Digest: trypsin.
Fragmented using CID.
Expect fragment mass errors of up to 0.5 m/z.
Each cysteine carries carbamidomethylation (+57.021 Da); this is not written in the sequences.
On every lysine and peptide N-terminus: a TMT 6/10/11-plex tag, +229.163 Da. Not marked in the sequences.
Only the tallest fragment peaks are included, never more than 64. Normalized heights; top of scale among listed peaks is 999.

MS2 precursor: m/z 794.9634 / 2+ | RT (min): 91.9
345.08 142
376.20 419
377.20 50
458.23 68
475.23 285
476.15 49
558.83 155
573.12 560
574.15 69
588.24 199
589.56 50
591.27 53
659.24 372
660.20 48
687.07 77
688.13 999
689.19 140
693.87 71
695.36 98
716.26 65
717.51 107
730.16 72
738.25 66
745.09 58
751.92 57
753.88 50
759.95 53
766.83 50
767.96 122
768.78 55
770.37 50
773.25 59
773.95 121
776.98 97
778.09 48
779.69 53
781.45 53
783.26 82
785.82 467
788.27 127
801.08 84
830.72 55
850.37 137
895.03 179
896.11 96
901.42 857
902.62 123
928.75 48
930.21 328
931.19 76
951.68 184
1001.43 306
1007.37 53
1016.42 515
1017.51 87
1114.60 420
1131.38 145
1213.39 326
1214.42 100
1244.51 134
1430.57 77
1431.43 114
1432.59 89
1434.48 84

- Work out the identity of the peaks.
  y1 (376.20); y2 (475.23); y3 (588.24); y4 (659.24); y5 (788.27); y6 (901.42); y7 (1016.42); y8 (1131.38); y9 (1244.51); b1 (345.08); b3 (573.12); b4 (688.13); b5 (801.08); b6 (930.21); b7 (1001.43); b8 (1114.60); b9 (1213.39); y5-H2O (770.37); b5-H2O (783.26); a5 (773.25); prec-H2O 2+ (785.82); y1 isotope (377.20); y2 isotope (476.15); b3 isotope (574.15); b4 isotope (689.19); b6 isotope (931.19); y7 isotope (1017.51); b9 isotope (1214.42)

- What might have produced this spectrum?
  #1 DLDDLEALVK | 99%

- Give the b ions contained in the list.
  b1, b3, b4, b5, b6, b7, b8 and b9.

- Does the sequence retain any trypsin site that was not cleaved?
  None.

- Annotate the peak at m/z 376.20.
  The signal at m/z 376.20 is annotated y1: the last residue (K), charge 1+.

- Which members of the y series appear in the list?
  y1, y2, y3, y4, y5, y6, y7, y8 and y9.